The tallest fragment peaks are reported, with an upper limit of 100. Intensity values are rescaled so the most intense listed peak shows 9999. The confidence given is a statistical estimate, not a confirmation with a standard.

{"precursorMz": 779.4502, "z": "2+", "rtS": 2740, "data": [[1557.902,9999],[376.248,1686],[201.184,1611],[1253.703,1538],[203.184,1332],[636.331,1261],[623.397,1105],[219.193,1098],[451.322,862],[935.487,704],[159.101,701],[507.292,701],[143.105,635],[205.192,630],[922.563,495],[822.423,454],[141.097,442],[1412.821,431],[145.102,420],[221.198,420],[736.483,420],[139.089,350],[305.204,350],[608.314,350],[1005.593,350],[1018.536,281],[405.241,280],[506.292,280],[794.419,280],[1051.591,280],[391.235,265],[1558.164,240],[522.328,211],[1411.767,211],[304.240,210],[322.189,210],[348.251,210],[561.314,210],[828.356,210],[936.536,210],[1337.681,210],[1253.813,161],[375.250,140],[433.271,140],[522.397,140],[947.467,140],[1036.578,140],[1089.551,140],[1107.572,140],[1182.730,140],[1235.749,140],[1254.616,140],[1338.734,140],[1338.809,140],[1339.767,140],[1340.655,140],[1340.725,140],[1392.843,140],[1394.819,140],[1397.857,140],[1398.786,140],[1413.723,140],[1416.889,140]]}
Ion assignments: y1 +K[iTRAQ8plex] (451.32); y3 +TA (623.40); y4 +I (736.48); y5 +W (922.56); y6 +E (1051.59); b1 +[iTRAQ8plex]-A (376.25); b2 +M (507.29); b3 +E (636.33); b4 +W (822.42); b5 +I (935.49); b7 +TA (1107.57); b6-H2O (1018.54); b7-H2O (1089.55); a1 (348.25)
Candidate peptides:
1) [iTRAQ8plex]-AMEWITAK[iTRAQ8plex] (99%)
Elemental formula: C57[13C]14H116N16[15N]2O18S; Monoisotopic mass: 1556.8846 Da; Bond coverage: 6 of 7; Source protein: ATP-dependent 6-phosphofructokinase, platelet type (PFKP, Q01813); Protein positions: 693-700; Species: Homo sapiens; Precursor neutral mass: 1556.886 Da; Stretches of unproven order: T6-A7

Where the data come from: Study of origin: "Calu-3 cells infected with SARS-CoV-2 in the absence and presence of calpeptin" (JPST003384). Sample species: Homo sapiens. Conditions of this sample: strain: Calu-3; material: cells. Proteins were cut into peptides with trypsin. MS/MS acquired on TripleTOF 5600.